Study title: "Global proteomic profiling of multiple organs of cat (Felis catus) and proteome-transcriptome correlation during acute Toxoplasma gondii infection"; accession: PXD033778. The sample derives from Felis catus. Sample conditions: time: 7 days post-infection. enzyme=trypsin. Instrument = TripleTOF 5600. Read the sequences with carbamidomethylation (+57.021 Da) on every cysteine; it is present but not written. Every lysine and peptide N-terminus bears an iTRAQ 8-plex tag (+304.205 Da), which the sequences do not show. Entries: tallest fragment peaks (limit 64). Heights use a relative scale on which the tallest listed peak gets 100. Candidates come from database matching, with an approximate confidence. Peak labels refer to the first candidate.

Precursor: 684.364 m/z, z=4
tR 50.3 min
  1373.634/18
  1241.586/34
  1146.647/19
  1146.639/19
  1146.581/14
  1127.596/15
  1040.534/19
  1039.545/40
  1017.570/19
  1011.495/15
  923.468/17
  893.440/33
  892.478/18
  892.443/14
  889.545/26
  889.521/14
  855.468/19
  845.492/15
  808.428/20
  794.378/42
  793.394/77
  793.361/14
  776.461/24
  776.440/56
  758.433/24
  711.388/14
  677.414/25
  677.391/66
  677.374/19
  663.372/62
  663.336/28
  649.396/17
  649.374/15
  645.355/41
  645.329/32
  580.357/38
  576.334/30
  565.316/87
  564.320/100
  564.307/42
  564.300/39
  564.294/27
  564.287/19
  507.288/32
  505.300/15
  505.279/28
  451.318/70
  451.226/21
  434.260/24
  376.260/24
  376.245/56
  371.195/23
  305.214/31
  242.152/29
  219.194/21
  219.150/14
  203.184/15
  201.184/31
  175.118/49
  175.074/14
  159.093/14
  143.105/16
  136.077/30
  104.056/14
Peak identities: y1 +K (451.318); y2 +E (580.357); y3 +M (711.388); y5 +GS (855.468); y13 2+ (923.468); b1 +E (434.260); b2 +A (505.300); b3 +A (576.334); b4 +S (663.372); b5 +I (776.440); b6 +L (889.521); b7 +Q (1017.570); b8 +E (1146.639); b4-H2O (645.355); b5-H2O (758.433); int(LQE) (371.195); Imm-M (104.056); Imm-Y (136.077); intact tag (305.214)
Best hit: EAASILQELQVETYGSMEK (99%)
Chemical formula: C105[13C]14H196N28[15N]2O40S | Matched intensity: 30% | Bonds covered: 12 of 18 | Taxon: Felis catus | Neutral mass: 2733.427 Da